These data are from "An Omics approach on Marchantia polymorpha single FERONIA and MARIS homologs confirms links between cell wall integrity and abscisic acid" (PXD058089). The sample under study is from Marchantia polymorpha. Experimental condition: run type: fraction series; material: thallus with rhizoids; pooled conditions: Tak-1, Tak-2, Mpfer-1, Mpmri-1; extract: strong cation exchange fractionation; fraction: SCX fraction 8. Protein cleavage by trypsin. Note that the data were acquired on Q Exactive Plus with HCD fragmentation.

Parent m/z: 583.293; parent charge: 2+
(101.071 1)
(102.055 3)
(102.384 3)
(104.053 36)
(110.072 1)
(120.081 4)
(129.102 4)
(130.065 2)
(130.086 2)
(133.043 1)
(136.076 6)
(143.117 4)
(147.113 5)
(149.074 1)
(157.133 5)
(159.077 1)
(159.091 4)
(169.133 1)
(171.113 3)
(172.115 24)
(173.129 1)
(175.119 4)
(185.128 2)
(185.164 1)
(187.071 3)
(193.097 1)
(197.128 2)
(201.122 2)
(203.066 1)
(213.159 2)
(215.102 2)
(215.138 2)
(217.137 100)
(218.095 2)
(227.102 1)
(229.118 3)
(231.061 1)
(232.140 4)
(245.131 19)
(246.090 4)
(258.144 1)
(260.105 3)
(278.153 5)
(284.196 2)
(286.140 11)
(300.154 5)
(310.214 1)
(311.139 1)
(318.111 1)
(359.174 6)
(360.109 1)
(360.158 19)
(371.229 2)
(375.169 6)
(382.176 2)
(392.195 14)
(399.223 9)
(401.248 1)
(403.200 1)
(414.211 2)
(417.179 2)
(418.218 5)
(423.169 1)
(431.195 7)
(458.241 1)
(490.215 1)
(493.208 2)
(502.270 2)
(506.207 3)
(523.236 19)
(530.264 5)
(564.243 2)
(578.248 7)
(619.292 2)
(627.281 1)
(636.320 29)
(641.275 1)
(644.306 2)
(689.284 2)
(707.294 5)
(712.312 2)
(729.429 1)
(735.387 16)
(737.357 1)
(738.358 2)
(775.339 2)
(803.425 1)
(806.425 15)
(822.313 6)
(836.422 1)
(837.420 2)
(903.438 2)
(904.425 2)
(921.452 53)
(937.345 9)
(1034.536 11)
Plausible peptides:
* MLDAVLMNMK 99%
Modified residues: none
Calculated mass: 1164.5705 Da
Bonds covered: 9 of 9
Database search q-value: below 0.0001
Precursor neutral mass: 1164.571 Da
Annotated peaks: {"M immonium": 104.053, "y1-H2O+": 129.102, "y1-NH3+": 130.086, "int. AV-CO": 143.117, "y1+": 147.113, "int. DA-CO": 159.077, "int. AV": 171.113, "int. VL-CO": 185.164, "int. DA": 187.071, "int. LD-CO": 201.122, "int. VL": 213.159, "a2+": 217.137, "int. MN-CO": 218.095, "int. LD": 229.118, "b2+": 245.131, "int. MN": 246.090, "y2+": 278.153, "int. AVL": 284.196, "int. DAV": 286.140, "int. LDA": 300.154, "int. LMN": 359.174, "b3+": 360.158, "y3-NH3+": 375.169, "y3+": 392.195, "int. LDAV": 399.223, "a4+": 403.200, "b4+": 431.195, "int. VLMN": 458.241, "int. LMNM": 490.215, "a5+": 502.270, "y4-NH3+": 506.207, "y4+": 523.236, "b5+": 530.264, "y5-NH3+": 619.292, "y5+": 636.320, "y6+": 735.387, "y7+": 806.425, "y8-H2O+": 903.438, "y8-NH3+": 904.425, "y8+": 921.452, "y9+": 1034.536}